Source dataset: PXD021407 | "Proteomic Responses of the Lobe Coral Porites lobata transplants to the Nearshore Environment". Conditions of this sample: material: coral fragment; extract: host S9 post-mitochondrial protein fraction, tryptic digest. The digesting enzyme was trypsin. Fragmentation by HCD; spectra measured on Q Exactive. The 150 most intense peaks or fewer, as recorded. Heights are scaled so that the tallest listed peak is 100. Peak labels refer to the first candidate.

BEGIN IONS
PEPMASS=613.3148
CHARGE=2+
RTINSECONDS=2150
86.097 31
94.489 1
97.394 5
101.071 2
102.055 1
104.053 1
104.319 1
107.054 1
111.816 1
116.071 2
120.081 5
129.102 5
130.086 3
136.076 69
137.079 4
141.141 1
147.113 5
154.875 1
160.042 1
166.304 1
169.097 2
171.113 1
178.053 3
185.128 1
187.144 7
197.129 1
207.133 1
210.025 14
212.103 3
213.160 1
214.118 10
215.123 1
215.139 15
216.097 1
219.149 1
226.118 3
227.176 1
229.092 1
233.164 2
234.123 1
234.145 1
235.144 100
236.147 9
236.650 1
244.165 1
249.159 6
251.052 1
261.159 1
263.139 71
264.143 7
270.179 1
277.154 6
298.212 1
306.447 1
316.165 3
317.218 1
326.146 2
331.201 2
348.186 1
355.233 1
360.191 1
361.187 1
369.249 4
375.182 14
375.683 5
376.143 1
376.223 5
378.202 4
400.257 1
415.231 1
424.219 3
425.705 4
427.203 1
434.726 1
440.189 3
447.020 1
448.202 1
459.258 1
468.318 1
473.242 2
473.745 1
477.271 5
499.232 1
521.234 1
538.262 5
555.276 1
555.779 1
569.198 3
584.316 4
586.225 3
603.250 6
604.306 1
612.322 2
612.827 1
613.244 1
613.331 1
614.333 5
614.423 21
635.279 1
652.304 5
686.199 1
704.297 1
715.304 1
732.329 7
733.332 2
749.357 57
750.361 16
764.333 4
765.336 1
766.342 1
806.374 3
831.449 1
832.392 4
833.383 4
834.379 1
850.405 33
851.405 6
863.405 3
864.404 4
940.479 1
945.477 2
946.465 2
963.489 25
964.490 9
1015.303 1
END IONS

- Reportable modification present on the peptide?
  Nope.

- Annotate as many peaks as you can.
  147.113: y1
424.219: y3
538.262: y4
652.304: y5
749.357: y6
375.182: y6(2+)
850.405: y7
425.705: y7(2+)
963.489: y8
263.139: b2
376.223: b3
477.271: b4
129.102: y1-18
130.086: y1-17
521.234: y4-17
635.279: y5-17
732.329: y6-17
832.392: y7-18
833.383: y7-17
945.477: y8-18
946.465: y8-17
473.242: y8-18(2+)
459.258: b4-18
235.144: a2
604.306: p-18(2+)
187.144: int. IT-28
197.129: int. IT-18
212.103: int. PN
215.139: int. IT
229.092: int. NN
249.159: int. YI-28
277.154: int. YI
326.146: int. PNN
360.191: int. YIT-18
378.202: int. YIT
440.189: int. PNNN
603.250: int. PNNNY
86.097: L/I immonium
136.076: Y immonium
137.079: Y immonium 13C
236.147: a2 13C
264.143: b2 13C
375.683: y6(2+) 13C
473.745: y8-18(2+) 13C
733.332: y6-17 13C
750.361: y6 13C
834.379: y7-17 13C
851.405: y7 13C
964.490: y8 13C

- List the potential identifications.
  VYITPNNNYK (prob. 0.99)

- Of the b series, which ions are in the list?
  b2, b3 and b4.

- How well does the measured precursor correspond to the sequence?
  Computed m/z 613.3142, giving +0.9 ppm error.